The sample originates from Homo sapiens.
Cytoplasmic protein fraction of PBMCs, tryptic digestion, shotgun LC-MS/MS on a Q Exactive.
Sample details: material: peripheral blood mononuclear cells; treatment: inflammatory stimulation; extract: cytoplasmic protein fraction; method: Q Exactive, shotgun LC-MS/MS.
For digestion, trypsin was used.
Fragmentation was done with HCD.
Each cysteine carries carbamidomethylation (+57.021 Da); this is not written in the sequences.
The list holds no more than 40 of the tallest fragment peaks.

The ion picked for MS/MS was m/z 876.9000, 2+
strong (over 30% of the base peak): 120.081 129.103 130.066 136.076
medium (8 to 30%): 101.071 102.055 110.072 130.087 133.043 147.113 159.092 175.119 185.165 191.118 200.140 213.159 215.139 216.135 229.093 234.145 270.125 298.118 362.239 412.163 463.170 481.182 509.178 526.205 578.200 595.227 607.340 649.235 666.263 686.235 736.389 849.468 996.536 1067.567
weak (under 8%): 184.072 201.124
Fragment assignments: imm. Q at 101.071, imm. E at 102.055, imm. F at 120.081, y(1)-H2O at 129.103, y(1)-NH3 at 130.087, imm. C(cam) at 133.043, y(1) at 147.113, imm. W at 159.092, internal AK at 200.140, y(2)-H2O at 216.135, internal NN at 229.093, y(2) at 234.145, a(2) at 270.125, b(2) at 298.118, y(3) at 362.239, b(3) at 412.163, b(4)-NH3 at 509.178, b(4) at 526.205, y(6) at 607.340, b(5) at 686.235, y(7) at 736.389, y(8) at 849.468, y(9) at 996.536, y(10) at 1067.567
Rank 1: [-17.0265]-QWNNCAFLESSAKSK [0.99]
Elemental formula: C76H113N21O25S | Error: -4.7 ppm | Explained intensity: 67% | Cleavages seen: 11 of 14 | Residues the ladder does not order: Q1-W2, S10-A12